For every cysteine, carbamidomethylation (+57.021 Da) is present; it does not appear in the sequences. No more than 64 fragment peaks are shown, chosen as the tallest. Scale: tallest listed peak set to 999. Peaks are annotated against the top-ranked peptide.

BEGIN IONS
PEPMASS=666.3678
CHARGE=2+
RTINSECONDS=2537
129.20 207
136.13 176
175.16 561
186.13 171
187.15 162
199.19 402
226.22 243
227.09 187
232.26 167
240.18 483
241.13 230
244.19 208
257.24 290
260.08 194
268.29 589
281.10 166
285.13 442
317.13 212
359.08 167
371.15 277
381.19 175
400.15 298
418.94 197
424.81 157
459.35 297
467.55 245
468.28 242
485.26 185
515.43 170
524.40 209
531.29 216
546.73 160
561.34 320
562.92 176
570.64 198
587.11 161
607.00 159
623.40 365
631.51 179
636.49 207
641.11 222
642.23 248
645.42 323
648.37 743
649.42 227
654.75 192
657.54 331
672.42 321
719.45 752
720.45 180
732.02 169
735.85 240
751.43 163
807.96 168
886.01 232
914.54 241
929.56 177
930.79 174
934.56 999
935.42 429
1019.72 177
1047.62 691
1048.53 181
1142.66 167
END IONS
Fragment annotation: 175.16: y1, 257.24: a2, 268.29: b2-NH3, 285.13: b2, 381.19: b3-NH3, 468.28: b4-NH3, 485.26: b4, 524.40: y10^2, 561.34: y5, 648.37: y6, 649.42: y6 isotope, 657.54: precursor-H2O^2, 719.45: y7, 720.45: y7 isotope, 934.56: y9, 935.42: y9 isotope, 1047.62: y10, 1048.53: y10 isotope, 1142.66: y11-H2O
Top candidate: K(carb)LLSQASGLSER (prob. 50%) / (carb)-KLLSQASGLSER (prob. 20%)
The doubt is over which residue is modified.

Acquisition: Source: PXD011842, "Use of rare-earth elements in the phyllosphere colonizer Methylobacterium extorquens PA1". Sample species: Methylorubrum extorquens PA1. The protease used was trypsin. The fragmentation method was HCD, and the measurements were made on Orbitrap Fusion. Fragment masses are of low resolution, good to about 0.5 m/z.